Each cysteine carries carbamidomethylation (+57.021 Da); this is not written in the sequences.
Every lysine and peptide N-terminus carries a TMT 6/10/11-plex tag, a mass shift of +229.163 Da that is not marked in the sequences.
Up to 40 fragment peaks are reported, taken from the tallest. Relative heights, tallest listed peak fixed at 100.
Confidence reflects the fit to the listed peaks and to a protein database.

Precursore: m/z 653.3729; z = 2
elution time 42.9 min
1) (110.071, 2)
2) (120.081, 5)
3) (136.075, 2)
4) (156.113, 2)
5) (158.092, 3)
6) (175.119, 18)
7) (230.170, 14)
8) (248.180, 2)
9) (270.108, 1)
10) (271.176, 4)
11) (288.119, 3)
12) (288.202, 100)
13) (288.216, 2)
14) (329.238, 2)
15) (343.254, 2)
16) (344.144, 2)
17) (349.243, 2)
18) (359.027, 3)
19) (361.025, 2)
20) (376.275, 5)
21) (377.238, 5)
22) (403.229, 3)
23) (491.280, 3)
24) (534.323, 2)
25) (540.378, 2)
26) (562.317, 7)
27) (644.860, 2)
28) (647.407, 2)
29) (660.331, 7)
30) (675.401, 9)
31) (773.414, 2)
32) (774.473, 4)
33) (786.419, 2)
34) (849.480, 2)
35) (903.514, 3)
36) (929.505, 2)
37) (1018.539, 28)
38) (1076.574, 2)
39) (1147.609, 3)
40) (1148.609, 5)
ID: FNAIVEDIR, probability 0.99
Mods: only the fixed ones | Theoretical neutral mass: 1304.7291 Da | Precursor error: +1.6 ppm | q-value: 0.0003 | Source protein: Protein translocase subunit SecA (secA, A0A6P1ZP92)
Fragment matches:
- 175.119: y1
- 288.202: y2
- 403.229: y3
- 929.505: y8
- 377.238: b1
- 491.280: b2
- 562.317: b3
- 675.401: b4
- 774.473: b5
- 903.514: b6
- 1018.539: b7
- 158.092: y1-NH3
- 271.176: y2-NH3
- 349.243: a1
- 534.323: a3
- 647.407: a4
- 644.860: parent-NH3++
- 344.144: internal VED
- 120.081: immonium F
- 230.170: whole tag

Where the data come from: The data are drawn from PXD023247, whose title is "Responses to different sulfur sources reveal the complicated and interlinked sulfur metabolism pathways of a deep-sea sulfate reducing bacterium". The biological material was derived from Oceanidesulfovibrio marinus. Conditions of this sample: run type: fraction series; strain: CS1; material: cells. Protease: trypsin. The fragmentation method was HCD, and the measurements were made on Q Exactive Plus.